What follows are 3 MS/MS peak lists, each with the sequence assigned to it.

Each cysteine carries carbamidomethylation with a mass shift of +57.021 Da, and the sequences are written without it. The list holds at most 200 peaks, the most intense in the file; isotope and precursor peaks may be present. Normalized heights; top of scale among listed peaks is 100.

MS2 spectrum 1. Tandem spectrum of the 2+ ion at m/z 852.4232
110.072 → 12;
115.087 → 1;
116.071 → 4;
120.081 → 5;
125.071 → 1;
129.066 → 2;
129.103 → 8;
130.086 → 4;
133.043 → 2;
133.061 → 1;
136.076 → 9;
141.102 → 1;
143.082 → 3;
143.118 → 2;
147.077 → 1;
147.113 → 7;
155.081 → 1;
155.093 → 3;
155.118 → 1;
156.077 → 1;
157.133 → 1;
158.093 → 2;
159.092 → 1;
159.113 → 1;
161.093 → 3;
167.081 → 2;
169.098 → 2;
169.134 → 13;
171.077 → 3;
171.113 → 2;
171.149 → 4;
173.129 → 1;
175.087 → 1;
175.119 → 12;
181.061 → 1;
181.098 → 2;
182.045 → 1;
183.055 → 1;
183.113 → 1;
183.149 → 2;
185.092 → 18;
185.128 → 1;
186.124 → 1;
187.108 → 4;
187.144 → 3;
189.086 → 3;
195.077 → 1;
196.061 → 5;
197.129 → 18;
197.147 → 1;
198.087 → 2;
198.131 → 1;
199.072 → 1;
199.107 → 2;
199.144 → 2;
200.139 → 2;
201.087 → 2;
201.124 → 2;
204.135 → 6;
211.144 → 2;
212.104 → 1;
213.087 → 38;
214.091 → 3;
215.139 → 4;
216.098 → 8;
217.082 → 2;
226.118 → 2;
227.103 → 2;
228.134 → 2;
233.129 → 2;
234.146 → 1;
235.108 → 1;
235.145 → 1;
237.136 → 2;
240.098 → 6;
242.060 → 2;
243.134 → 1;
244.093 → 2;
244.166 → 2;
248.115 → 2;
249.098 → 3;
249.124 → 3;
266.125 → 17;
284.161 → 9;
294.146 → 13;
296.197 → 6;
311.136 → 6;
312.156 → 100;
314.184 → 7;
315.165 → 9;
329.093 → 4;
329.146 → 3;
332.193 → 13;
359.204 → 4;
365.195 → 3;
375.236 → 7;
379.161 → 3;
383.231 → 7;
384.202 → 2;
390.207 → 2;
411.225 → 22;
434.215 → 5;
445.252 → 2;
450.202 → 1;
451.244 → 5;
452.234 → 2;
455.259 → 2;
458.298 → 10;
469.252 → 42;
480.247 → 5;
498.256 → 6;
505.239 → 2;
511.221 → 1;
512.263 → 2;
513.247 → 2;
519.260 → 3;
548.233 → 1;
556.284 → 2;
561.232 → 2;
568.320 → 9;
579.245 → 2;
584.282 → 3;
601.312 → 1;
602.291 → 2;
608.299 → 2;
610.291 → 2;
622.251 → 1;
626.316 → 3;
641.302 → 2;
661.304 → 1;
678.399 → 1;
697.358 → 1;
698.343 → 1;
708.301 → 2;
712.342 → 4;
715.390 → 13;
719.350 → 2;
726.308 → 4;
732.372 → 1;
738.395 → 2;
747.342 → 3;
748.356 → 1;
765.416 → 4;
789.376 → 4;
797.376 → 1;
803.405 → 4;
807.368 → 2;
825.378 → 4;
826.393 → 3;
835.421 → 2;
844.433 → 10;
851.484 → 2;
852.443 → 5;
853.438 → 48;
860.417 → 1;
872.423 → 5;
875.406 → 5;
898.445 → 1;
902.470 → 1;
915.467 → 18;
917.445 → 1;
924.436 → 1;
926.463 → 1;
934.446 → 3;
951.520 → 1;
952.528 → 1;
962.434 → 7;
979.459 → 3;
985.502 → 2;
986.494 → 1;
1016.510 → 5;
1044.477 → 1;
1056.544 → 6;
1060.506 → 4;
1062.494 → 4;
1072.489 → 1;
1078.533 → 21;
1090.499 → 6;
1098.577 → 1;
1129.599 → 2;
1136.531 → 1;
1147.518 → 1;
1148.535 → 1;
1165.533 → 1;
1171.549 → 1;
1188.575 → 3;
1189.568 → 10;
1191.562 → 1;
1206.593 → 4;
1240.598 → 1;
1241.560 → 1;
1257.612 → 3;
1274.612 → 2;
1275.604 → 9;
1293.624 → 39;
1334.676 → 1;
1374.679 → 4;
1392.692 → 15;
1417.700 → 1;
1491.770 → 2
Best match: DPVVSQYAEFVHQGK
Confidence: very strong
Runners-up: nothing close
Calculated mass: 1702.8315 Da
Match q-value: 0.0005
What each peak is: 147.11 y1, 204.14 y2, 332.19 y3, 469.25 y4, 568.32 y5, 715.39 y6, 844.43 y7, 915.47 y8, 1078.53 y9, 1206.59 y10, 1293.62 y11, 1392.69 y12, 1491.77 y13, 213.09 b2, 312.16 b3, 411.23 b4, 498.26 b5, 626.32 b6, 789.38 b7, 860.42 b8, 1136.53 b10, 129.10 y1-H2O, 130.09 y1-NH3, 186.12 y2-H2O, 187.11 y2-NH3, 314.18 y3-H2O, 315.17 y3-NH3, 451.24 y4-H2O, 898.45 y8-NH3, 1188.58 y10-H2O, 1189.57 y10-NH3, 1275.60 y11-H2O, 1374.68 y12-H2O, 195.08 b2-H2O, 294.15 b3-H2O, 480.25 b5-H2O, 608.30 b6-H2O, 185.09 a2, 284.16 a3, 383.23 a4, 169.13 internal PV-CO, 171.15 internal VV-CO, 197.13 internal PV, 198.09 internal SQ-H2O, 199.14 internal VV, 201.09 internal AE, 216.10 internal SQ, 235.11 internal YA, 237.14 internal VH, 266.13 internal HQ, 296.20 internal PVV, 365.20 internal VHQ, 379.16 internal SQY, 384.20 internal FVH, 450.20 internal SQYA, 511.22 internal YAEF, 512.26 internal FVHQ, 513.25 internal EFVH, 110.07 imm(H), 120.08 imm(F), 136.08 imm(Y), 198.13 internal PV M+1, 214.09 b2 M+1

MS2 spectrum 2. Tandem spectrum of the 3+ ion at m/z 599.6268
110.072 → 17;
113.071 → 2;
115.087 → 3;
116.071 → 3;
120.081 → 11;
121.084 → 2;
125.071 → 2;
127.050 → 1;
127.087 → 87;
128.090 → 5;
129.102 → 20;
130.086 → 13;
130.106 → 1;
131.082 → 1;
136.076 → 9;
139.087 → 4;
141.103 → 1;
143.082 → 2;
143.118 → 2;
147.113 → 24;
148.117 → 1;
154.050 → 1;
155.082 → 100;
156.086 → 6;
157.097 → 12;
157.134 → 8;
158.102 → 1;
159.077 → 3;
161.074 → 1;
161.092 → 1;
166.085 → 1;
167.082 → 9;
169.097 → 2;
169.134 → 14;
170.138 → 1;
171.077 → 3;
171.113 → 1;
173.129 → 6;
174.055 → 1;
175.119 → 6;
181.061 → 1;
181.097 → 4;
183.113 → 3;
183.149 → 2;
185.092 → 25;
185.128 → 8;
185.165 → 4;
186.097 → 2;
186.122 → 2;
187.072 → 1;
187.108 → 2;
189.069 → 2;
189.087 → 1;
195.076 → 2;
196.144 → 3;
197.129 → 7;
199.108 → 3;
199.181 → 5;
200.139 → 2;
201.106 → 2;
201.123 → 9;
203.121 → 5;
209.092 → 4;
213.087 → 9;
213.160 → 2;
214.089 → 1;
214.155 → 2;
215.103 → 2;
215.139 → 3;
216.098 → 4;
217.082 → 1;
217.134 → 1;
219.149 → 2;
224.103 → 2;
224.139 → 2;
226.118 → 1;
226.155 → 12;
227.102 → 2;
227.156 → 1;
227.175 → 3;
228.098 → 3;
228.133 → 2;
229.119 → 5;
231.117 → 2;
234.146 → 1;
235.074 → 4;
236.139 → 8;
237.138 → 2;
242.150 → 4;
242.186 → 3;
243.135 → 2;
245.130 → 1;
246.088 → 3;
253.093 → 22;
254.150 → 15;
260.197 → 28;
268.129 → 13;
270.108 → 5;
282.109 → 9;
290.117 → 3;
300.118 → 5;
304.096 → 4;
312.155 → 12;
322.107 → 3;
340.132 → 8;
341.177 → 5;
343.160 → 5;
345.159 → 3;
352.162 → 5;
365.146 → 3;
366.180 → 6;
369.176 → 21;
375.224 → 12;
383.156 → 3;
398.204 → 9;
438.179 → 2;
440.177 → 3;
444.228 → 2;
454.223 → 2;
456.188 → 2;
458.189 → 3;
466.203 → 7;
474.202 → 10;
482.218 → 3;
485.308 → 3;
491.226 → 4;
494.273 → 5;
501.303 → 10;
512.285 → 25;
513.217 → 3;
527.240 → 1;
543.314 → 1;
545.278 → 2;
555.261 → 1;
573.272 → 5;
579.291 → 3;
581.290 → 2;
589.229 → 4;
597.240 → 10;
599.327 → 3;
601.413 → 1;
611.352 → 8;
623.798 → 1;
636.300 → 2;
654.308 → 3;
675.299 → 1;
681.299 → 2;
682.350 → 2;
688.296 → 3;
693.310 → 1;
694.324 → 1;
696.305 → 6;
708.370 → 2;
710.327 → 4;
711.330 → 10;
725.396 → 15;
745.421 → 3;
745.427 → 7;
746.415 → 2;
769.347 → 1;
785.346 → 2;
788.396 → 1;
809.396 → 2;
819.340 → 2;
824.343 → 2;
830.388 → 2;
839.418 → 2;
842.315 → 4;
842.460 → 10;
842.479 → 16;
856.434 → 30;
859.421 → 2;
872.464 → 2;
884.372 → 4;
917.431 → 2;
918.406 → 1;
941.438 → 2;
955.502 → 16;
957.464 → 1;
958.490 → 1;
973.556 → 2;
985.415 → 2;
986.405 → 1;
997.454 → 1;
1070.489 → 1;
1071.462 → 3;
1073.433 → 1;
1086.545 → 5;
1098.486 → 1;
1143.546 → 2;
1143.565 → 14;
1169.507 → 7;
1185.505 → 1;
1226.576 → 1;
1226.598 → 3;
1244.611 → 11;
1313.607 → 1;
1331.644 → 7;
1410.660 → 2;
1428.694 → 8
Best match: GPVDPSTGMVMNVHDLK
Confidence: very strong
Runners-up: nothing close
Calculated mass: 1795.8597 Da
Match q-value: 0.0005
Protein: 6-pyruvoyl tetrahydrobiopterin synthase (LOC118277296, A0A2H1WJT7)
Species: Spodoptera frugiperda
What each peak is: 147.11 y1, 260.20 y2, 375.22 y3, 512.29 y4, 611.35 y5, 725.40 y6, 856.43 y7, 955.50 y8, 1086.55 y9, 1143.57 y10, 1244.61 y11, 1331.64 y12, 1428.69 y13, 155.08 b2, 254.15 b3, 369.18 b4, 654.31 b7, 711.33 b8, 941.44 b10, 769.35 b15(2+), 129.10 y1-H2O, 130.09 y1-NH3, 242.19 y2-H2O, 494.27 y4-H2O, 708.37 y6-NH3, 1226.60 y11-H2O, 236.14 b3-H2O, 636.30 b7-H2O, 1169.51 b12-NH3, 127.09 a2, 226.16 a3, 131.08 internal TG-CO, 157.10 internal PS-CO, 159.08 internal TG, 161.07 internal GM-CO, 161.09 internal ST-CO, 167.08 internal PS-H2O, 169.13 internal PV-CO, 171.08 internal ST-H2O, 185.09 internal PS, 187.11 internal VD-CO, 189.07 internal GM, 189.09 internal ST, 197.13 internal PV, 201.12 internal DL-CO, 203.12 internal MV-CO, 213.09 internal DP, 215.10 internal VD, 229.12 internal DL, 231.12 internal MV, 253.09 internal HD, 282.11 internal DPS-H2O, 290.12 internal TGM, 300.12 internal DPS, 312.16 internal PVD, 343.16 internal PSTG, 345.16 internal VMN, 352.16 internal VHD, 366.18 internal HDL, 444.23 internal VMNV, 466.20 internal NVHD, 474.20 internal PSTGM, 482.22 internal MNVH, 573.27 internal PSTGMV, 110.07 imm(H), 128.09 a2 M+1, 130.11 y1-H2O M+1, 148.12 y1 M+1, 156.09 b2 M+1, 158.10 internal PS-CO M+1, 170.14 internal PV-CO M+1, 186.10 internal PS M+1, 214.09 internal DP M+1, 227.16 a3 M+1

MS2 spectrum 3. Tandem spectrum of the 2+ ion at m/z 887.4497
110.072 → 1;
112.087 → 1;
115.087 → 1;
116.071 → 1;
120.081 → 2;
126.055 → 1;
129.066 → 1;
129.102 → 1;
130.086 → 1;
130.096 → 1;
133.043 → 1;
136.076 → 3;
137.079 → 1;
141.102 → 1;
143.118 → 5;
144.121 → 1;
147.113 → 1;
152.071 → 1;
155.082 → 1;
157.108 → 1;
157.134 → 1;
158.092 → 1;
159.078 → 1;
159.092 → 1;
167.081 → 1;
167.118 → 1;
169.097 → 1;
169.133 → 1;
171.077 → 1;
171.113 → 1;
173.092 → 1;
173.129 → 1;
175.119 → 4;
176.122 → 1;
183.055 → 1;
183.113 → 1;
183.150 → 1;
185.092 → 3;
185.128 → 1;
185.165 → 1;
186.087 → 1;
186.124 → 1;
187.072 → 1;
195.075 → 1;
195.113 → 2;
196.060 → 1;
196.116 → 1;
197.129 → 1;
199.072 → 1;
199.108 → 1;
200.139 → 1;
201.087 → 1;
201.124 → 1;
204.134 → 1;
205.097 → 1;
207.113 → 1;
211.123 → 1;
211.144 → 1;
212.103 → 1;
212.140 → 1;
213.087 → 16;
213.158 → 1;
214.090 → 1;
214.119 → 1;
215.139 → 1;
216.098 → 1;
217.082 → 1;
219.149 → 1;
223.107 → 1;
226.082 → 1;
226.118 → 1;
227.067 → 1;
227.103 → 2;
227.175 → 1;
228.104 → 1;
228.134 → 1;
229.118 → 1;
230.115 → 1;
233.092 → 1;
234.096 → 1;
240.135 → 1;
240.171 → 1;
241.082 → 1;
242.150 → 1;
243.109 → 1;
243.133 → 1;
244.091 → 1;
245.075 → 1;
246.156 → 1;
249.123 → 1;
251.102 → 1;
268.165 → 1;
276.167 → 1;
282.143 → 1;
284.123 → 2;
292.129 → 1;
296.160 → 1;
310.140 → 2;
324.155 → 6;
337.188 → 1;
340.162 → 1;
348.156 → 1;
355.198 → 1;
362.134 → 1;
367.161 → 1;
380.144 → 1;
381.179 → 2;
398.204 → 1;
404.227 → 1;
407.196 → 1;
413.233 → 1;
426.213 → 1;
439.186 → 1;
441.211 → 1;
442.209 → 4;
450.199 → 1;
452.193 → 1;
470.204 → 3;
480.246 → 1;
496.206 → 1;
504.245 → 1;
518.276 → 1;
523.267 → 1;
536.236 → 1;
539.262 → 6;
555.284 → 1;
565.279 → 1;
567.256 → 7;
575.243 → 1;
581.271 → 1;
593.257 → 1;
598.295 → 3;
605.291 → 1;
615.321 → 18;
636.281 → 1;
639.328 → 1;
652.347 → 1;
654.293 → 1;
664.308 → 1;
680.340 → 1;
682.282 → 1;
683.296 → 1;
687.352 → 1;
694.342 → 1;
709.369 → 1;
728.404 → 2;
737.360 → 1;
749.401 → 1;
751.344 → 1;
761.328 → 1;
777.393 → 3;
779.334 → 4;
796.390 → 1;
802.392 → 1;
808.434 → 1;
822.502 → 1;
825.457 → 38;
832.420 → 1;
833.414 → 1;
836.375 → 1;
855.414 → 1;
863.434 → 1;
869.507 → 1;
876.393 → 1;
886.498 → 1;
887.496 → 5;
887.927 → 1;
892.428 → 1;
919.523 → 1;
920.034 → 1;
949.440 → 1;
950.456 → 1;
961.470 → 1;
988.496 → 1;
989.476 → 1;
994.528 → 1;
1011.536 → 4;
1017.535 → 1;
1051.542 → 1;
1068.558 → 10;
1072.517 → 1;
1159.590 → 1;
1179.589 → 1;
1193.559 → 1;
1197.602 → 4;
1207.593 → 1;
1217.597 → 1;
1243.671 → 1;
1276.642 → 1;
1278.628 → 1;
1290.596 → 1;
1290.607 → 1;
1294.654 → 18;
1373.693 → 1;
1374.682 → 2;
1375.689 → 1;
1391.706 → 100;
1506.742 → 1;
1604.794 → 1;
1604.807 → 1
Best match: GIPDPPEGWPIPNQTR
Confidence: very strong
Runners-up: nothing close
Calculated mass: 1772.8846 Da
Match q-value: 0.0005
What each peak is: 175.12 y1, 276.17 y2, 404.23 y3, 615.32 y5, 728.40 y6, 825.46 y7, 1011.54 y8, 1068.56 y9, 1197.60 y10, 1294.65 y11, 1391.71 y12, 1506.74 y13, 802.39 y14(2+), 171.11 b2, 268.17 b3, 480.25 b5, 949.44 b9, 157.11 y1-H2O, 158.09 y1-NH3, 598.30 y5-NH3, 808.43 y7-NH3, 1179.59 y10-H2O, 1276.64 y11-H2O, 1373.69 y12-H2O, 1374.68 y12-NH3, 687.35 y12-H2O(2+), 143.12 a2, 240.17 a3, 159.08 internal EG-CO, 167.12 internal PP-CO, 183.15 internal IP-CO, 185.09 internal PD-CO, 187.07 internal EG, 195.11 internal PP, 199.11 internal PE-CO, 211.14 internal IP, 212.10 internal PN, 213.09 internal PD, 227.10 internal PE, 230.12 internal QT, 243.11 internal NQ, 284.12 internal PEG, 310.14 internal PDP, 324.16 internal PPE, 340.16 internal PNQ, 381.18 internal PPEG, 441.21 internal PNQT, 470.20 internal PEGW, 536.24 internal PDPPE, 567.26 internal PPEGW, 593.26 internal PDPPEG, 664.31 internal PPEGWP, 680.34 internal PEGWPI, 112.09 imm(R-NH3), 159.09 imm(W), 144.12 a2 M+1, 176.12 y1 M+1, 196.12 internal PP M+1, 214.09 internal PD M+1, 228.10 internal PE M+1, 1375.69 y12-NH3 M+1

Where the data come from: Species listed for the study: Spodoptera frugiperda and Trichoplusia ni. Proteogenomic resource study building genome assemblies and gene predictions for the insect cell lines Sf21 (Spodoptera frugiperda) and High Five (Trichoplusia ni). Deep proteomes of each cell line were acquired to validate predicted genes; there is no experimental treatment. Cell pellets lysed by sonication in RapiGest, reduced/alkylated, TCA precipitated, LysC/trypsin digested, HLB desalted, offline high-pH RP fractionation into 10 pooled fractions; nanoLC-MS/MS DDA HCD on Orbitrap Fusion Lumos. Cleaved with trypsin. The software merged each recognised isotope cluster into one peak at charge 1.